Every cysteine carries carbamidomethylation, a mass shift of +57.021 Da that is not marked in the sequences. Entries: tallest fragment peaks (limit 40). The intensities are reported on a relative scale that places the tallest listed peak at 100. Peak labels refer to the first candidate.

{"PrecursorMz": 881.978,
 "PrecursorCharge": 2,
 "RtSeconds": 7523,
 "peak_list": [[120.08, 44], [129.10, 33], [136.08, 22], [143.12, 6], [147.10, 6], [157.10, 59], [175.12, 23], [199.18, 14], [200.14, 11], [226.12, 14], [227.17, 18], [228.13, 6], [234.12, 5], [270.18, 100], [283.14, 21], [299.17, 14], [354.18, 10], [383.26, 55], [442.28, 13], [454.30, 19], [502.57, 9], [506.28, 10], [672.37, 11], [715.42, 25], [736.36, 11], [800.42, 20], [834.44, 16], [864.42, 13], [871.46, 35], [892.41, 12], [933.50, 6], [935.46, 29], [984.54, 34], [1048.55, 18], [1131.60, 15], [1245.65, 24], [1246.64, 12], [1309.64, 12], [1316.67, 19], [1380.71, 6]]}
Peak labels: {"immonium F": 120.08, "a1": 129.10, "b1": 157.10, "y1": 175.12, "int. LL-CO": 199.18, "int. LL": 227.17, "b2": 270.18, "int. LAN": 299.17, "b3": 383.26, "y4-CH4SO": 442.28, "b4": 454.30, "y4": 506.28, "y6-CH4SO": 672.37, "b6": 715.42, "y6": 736.36, "y7-CH4SO": 800.42, "y7": 864.42, "y8-CH4SO": 871.46, "y8": 935.46, "y9-CH4SO": 984.54, "y9": 1048.55, "y11-CH4SO": 1245.65, "y11": 1309.64, "y12": 1380.71}
Putative IDs:
* [+43.0058]-ILLANFLAQTEALM[+15.9949]R (90%)
Molecular formula: C78H131N21O23S; Calculated monoisotopic mass: 1761.9447 Da; Explained intensity: 77%; Bond coverage: 10 of 14; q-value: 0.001; Organism: Homo sapiens; Precursor neutral mass: 1761.941 Da; Order not fixed by the main ion series: N5-F6, T10-E11, A12-M14

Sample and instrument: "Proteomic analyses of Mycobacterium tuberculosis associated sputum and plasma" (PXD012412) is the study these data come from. The study's record names Mycobacterium tuberculosis and Homo sapiens. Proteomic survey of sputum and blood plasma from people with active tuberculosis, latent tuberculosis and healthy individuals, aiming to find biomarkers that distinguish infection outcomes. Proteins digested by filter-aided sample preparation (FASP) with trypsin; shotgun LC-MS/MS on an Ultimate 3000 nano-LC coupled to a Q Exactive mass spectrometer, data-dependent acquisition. Digestion of the proteins employed trypsin. The spectra come from Q Exactive, and fragmentation was by HCD.